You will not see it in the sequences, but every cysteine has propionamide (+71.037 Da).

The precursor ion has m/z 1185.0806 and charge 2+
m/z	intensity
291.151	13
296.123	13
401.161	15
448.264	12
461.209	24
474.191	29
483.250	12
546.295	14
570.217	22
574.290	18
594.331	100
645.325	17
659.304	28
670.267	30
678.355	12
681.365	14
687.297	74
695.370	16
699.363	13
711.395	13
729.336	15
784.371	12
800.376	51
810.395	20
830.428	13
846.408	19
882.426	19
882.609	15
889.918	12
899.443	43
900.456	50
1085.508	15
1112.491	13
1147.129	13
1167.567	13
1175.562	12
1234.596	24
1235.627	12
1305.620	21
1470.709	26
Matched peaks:
m/z 474.191: b5
m/z 570.217: b6-H2O
m/z 594.331: y5
m/z 670.267: b7-NH3
m/z 687.297: b7
m/z 695.370: y6
m/z 800.376: b8
m/z 810.395: y7
m/z 882.426: b9-NH3
m/z 899.443: b9
m/z 1085.508: b11
m/z 1167.567: b12-NH3
m/z 1470.709: y13
Match: DAEASNVLVGEVDFLDTPFIAF
Probability correct: 90%
Close rivals: none
Molecular formula: C109H161N23O36 | Explained intensity: 51% | Backbone bonds with an ion: 8 of 21 | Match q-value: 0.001 | Protein: Electrogenic sodium bicarbonate cotransporter 1 (SLC4A4, Q9Y6R1) | Residues: 281-302 | Peptide ends: one end was not made by the enzyme | Residues the ladder does not order: D1-S5, N6-V7, G10-E11, V12-L15, P18-F22

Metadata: The sample is from Homo sapiens. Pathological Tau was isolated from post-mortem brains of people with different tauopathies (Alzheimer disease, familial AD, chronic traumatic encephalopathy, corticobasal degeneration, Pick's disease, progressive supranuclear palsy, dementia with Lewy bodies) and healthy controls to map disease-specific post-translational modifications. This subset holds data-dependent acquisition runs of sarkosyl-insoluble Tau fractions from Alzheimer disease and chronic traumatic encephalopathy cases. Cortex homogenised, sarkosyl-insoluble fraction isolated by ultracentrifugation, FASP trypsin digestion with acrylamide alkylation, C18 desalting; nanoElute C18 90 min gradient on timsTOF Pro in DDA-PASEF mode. Proteins were cut into peptides with trypsin. The instrument was timsTOF Pro.